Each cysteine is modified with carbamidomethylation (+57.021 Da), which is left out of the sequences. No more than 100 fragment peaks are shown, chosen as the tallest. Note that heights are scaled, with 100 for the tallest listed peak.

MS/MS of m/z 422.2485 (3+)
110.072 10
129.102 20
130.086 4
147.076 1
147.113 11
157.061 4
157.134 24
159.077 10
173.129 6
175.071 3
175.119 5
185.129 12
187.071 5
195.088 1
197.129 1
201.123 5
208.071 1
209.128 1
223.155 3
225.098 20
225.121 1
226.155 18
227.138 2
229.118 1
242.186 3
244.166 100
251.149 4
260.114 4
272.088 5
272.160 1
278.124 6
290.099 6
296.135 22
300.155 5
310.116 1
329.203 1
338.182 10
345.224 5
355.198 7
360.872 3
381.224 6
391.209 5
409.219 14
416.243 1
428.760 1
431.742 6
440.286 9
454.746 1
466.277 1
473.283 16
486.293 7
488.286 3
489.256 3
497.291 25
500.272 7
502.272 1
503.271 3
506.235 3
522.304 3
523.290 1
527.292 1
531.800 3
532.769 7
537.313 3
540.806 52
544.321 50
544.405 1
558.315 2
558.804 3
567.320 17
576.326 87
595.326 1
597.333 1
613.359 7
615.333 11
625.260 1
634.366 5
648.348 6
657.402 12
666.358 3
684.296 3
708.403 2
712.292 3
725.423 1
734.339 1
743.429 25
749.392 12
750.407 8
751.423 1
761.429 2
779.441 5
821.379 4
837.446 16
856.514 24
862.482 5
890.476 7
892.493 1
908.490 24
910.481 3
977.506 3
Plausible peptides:
- LASHIKELEPK, very strong, 99%
Mods: none; Precursor error: +3.9 ppm; Bonds covered: 9 of 10; Neutral mass: 1263.724 Da; Residues whose order the peaks leave open: L8-E9
Peak annotations:
- 244.166: y2
- 576.326: y10++
- 540.806: y9++
- 743.429: y6
- 497.291: y8++
- 157.134: a2
- 856.514: y7
- 296.135: internal ASH
- 225.098: internal SH
- 129.102: y1-H2O
- 226.155: y2-H2O
- 567.320: y10-H2O++
- 409.219: b4
- 185.129: b2
- 147.113: y1
- 615.333: y5
- 110.072: imm. H
- 338.182: internal SHI
- 159.077: internal AS
- 500.272: internal KELE
- 486.293: y4
- 355.198: y3-H2O
- 381.224: a4
- 278.124: internal ASH-H2O
- 779.441: b7
- 391.209: b4-H2O
- 130.086: y1-NH3
- 251.149: internal HI
- 488.286: y8-H2O++
- 531.800: y9-H2O++
- 522.304: b5
- 223.155: internal HI-CO
- 360.872: y9+++
- 242.186: internal IK
- 761.429: b7-H2O
- 227.138: y2-NH3
- 466.277: internal SHIK
- 272.160: b3
- 725.423: y6-H2O
- 416.243: p-H2O+++
- 428.760: y7++

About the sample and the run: The biological source of the sample is Homo sapiens. Protein cleavage by trypsin. Fragmentation was carried out by HCD.